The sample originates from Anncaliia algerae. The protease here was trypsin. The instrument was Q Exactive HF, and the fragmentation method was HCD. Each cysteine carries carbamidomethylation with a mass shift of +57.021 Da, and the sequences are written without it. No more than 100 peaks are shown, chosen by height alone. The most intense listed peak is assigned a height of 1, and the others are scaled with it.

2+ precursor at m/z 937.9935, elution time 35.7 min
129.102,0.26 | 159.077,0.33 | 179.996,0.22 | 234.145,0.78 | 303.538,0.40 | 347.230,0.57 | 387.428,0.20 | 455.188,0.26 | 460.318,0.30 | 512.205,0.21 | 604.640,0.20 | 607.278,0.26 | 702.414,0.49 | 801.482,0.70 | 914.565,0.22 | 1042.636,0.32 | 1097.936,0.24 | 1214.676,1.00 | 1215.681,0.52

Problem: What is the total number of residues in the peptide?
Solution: 19 residues in total.

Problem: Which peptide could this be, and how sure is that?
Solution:
#1 GTGTSSGIGDQIVNQLLSK: secure, 99%

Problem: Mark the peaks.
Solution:
ion	m/z
y(2) +SK	234.145
y(3) +L	347.230
y(4) +L	460.318
y(6) +NQ	702.414
y(7) +V	801.482
y(8) +I	914.565
y(9) +Q	1042.636
y(11) +GD	1214.676
b(2) +GT	159.077
y(1)-H2O	129.102
y(11) M+1	1215.681